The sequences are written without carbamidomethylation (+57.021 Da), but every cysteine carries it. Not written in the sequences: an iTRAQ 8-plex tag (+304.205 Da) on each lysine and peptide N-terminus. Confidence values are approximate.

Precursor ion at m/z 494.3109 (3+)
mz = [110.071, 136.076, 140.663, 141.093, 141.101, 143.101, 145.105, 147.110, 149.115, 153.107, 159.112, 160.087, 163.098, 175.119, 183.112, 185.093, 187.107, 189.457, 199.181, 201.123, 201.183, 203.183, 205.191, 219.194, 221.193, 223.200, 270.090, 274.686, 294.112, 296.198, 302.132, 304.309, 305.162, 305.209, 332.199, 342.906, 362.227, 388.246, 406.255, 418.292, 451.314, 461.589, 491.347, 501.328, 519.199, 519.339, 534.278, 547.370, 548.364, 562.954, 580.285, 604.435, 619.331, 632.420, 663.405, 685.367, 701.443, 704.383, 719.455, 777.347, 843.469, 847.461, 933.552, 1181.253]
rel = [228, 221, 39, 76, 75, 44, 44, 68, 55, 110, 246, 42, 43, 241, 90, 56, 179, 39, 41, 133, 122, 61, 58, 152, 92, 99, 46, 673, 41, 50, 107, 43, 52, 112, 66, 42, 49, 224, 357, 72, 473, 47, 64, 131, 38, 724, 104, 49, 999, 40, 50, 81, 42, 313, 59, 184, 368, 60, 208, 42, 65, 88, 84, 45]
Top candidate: TLISVDPK 0.99
Mods: only the fixed ones
Chemical formula: C53[13C]14H117N15[15N]2O19
Monoisotopic mass: 1479.9122 Da
Intensity explained: 60%
Residues whose order the peaks leave open: none
Identified fragments: 451.314 y1, 548.364 y2, 274.686 y2(2+), 332.199 y3(2+), 406.255 b1, 519.339 b2, 632.420 b3, 719.455 b4, 933.552 b6, 501.328 b2-H2O, 701.443 b4-H2O, 491.347 a2, 604.435 a3, 159.112 int SV-CO, 183.112 int IS-H2O, 187.107 int SV, 201.123 int IS, 302.132 int SVD, 305.209 tag ion

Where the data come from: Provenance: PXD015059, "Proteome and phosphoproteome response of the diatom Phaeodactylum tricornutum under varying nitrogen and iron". Sample from Phaeodactylum tricornutum. Trypsin digestion, iTRAQ 8-plex labelling, fractionation, IMAC phosphopeptide enrichment for phospho runs, LC-MS/MS on LTQ Orbitrap Velos or Velos Pro. Conditions of this sample: material: cells; fraction: fraction 2. The data come from LTQ Orbitrap Velos.